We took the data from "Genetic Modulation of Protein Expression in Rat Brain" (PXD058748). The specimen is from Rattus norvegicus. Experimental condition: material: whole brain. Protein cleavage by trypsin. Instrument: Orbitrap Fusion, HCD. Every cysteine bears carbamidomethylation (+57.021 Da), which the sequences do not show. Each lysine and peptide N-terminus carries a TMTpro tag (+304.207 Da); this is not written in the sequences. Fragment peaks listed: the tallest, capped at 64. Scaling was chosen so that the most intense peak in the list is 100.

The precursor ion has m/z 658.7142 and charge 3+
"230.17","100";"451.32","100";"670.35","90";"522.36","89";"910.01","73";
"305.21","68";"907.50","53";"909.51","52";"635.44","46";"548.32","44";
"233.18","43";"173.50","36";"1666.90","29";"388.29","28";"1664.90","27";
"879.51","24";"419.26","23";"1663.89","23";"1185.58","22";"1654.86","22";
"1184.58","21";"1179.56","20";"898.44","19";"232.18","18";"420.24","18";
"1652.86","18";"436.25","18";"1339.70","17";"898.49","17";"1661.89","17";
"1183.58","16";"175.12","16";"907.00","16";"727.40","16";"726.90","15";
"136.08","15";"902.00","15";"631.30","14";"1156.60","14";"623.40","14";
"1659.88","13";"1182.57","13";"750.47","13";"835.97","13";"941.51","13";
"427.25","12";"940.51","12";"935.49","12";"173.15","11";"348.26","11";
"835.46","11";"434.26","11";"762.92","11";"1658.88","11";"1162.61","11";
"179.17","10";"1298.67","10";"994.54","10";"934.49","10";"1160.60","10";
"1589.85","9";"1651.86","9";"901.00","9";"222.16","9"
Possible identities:
1. NKEDEDIAK | 0.99
Modified residues: only the fixed ones; Molecular formula: C67[13C]21H147N15[15N]6O28; Monoisotopic mass: 1973.1251 Da; Precursor mass error: -2.2 ppm; Bonds covered: 7 of 8; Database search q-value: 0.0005; Protein match: Signal transducing adapter molecule 2 (Stam2, Q5XHY7); Organism: Rattus norvegicus; Order not fixed by the main ion series: K2-E3
Peak assignments: [(305.21, "intact tag"), (419.26, "b1"), (451.32, "y1"), (522.36, "y2"), (548.32, "b4 2+"), (635.44, "y3"), (670.35, "b6 2+"), (726.90, "b7 2+"), (727.40, "b7 2+ M+1"), (750.47, "y4"), (879.51, "y5"), (994.54, "y6"), (1339.70, "b6")]